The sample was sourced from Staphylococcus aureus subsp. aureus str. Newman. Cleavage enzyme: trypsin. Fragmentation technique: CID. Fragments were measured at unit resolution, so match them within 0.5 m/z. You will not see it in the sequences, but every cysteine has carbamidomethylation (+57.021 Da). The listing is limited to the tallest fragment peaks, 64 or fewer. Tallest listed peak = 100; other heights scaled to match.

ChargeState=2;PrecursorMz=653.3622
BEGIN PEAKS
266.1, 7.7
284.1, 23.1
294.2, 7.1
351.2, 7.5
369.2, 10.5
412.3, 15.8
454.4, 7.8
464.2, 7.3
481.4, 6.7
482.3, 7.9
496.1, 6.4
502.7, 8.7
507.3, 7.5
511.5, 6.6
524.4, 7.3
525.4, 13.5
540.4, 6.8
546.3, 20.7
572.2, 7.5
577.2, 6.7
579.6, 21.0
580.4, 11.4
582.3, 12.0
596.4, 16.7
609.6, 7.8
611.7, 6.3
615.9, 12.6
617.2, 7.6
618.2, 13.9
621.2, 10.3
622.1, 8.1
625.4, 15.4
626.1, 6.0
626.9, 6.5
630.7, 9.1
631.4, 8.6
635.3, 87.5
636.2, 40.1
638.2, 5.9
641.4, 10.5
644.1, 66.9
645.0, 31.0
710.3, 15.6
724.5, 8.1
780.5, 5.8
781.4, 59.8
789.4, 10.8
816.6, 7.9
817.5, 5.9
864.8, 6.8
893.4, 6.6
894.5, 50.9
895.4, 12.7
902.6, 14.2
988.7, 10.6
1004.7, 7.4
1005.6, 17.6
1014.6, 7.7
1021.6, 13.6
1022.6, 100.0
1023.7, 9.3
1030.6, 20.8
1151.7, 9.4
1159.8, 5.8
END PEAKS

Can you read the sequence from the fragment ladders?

In neutral form, the 2+ precursor at m/z 653.3622 has a mass of 1304.710 Da.

y ladder, read from the C-terminal end, beginning with water plus a proton (19.018):
y? 481.4: +462.4 = residues not identified by this step
y? 582.3: +100.9 = T
y? 710.3: +128.0 = K/Q
y? 781.4: +71.1 = A
y? 894.5: +113.1 = L/I
y? 1022.6: +128.1 = K/Q
What is left from the last y ion to MH+: 283.1 = a gap (could be P + W, in either order)

b series, N-terminal end first, starting from the mass of a proton (1.007):
b2 284.1: +283.1 = a gap (could be P + W, in either order)
b3 412.3: +128.2 = K/Q
b4 525.4: +113.1 = L/I
b5 596.4: +71.0 = A
b6 724.5: +128.1 = K/Q
b8 988.7: +264.2 = a gap (could be T + Y, in either order)
b9 1151.7: +163.0 = Y
The last b ion falls 136.0 short of MH+ minus water, which corresponds to residues not identified by this step

Between the cleavages of b 988.7 and y 481.4, by the precursor mass: 163.4 = Y

These singly charged ions give only part of the sequence: {283.1}(K/Q)LA(K/Q)TYY{136.0}. Read L as L or I.

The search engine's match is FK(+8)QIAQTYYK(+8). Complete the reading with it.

FK(+8) weighs 283.178, for the gap of 283.1.
K(+8) weighs 136.109, for the gap of 136.0.
Calculated mass 1304.710 Da; observed 1304.710 Da.

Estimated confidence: 99%
Fragment ions: 1022.6 = y8; 644.1 = precursor-18^2+; 781.4 = y6; 894.5 = y7; 284.1 = b2; 1005.6 = y8-17; 596.4 = b5; 412.3 = b3; 710.3 = y5; 525.4 = b4; 895.4 = y7 iso1; 582.3 = y4; 988.7 = b8; 1151.7 = b9; 1023.7 = y8 iso1; 724.5 = b6; 266.1 = b2-18; 507.3 = b4-18; 1004.7 = y8-18; 464.2 = y3-17; 481.4 = y3